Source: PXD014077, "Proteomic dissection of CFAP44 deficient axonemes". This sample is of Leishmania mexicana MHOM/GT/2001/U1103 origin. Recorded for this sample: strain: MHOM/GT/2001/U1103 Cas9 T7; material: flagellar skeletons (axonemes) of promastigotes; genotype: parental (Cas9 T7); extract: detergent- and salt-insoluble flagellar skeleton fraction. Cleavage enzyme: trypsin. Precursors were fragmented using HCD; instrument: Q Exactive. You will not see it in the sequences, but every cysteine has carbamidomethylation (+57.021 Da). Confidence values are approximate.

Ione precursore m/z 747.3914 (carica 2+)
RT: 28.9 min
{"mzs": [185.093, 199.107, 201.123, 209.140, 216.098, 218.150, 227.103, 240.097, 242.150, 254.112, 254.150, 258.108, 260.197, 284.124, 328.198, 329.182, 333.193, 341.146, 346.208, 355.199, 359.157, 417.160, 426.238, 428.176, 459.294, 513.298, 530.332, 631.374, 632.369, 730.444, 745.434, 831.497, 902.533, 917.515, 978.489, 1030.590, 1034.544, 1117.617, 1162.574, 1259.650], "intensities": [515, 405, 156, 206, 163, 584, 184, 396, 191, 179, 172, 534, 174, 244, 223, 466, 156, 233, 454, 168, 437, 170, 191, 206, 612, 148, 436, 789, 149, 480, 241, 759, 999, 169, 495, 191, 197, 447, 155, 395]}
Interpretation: SSTTSQATVTALQAK
Match confidence: confident
Modifications: none; Formula: C61H108N18O25; Precursor mass error: -3.4 ppm; Explained intensity: 60%; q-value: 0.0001; From protein: Calpain-like cysteine peptidase (LMXM_27_0510, E9AYV2); Position in protein: 1446-1460; Residues the ladder does not order: S1-T4, A14-K15
Peak identities: 902.533 [y9], 631.374 [y6], 831.497 [y8], 459.294 [y4], 218.150 [y2], 258.108 [b3-H2O], 730.444 [y7], 329.182 [y3-NH3], 346.208 [y3], 1117.617 [y11], 359.157 [b4-H2O], 530.332 [y5], 328.198 [y3-H2O], 1030.590 [y10], 242.150 [internal LQ], 216.098 [internal SQ], 201.123 [y2-NH3], 513.298 [y5-NH3]